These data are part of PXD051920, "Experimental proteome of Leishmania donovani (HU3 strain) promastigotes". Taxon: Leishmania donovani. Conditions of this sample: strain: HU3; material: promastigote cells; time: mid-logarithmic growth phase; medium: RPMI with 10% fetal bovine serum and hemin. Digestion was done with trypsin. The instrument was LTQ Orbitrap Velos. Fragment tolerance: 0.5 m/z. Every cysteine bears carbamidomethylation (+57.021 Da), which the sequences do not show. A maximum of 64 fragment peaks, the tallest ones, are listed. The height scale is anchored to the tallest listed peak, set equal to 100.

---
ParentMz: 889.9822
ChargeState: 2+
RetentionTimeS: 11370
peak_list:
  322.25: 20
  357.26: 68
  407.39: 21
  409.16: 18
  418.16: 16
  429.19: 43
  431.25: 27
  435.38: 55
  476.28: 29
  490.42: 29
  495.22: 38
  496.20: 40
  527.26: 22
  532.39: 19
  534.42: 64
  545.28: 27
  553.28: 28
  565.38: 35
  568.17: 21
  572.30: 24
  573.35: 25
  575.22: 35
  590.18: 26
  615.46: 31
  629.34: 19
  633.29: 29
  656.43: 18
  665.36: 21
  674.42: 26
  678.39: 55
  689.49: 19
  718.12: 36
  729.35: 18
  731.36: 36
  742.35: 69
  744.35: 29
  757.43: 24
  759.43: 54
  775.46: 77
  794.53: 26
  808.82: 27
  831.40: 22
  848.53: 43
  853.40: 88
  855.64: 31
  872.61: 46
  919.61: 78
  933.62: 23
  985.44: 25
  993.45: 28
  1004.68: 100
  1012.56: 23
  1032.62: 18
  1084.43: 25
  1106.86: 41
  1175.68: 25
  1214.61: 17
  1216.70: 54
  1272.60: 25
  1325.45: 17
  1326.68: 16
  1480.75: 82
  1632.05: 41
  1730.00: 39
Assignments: 322.25 is y2, 435.38 is y3, 534.42 is y4, 794.53 is y6, 1004.68 is y8, 1480.75 is y12, 545.28 is b5, 674.42 is b6, 775.46 is b7, 985.44 is b9, 527.26 is b5-18, 656.43 is b6-18, 757.43 is b7-18
What it could be: {"VAQMDETIPLFVLFR": "98%"}
PTMs: none | Monoisotopic mass: 1777.9437 Da | Precursor error: +3.5 ppm | Source protein: DNA-directed RNA polymerase subunit beta (CGC20_4115, A0A3S7X436) | Organism: Leishmania donovani | Neutral mass: 1777.950 Da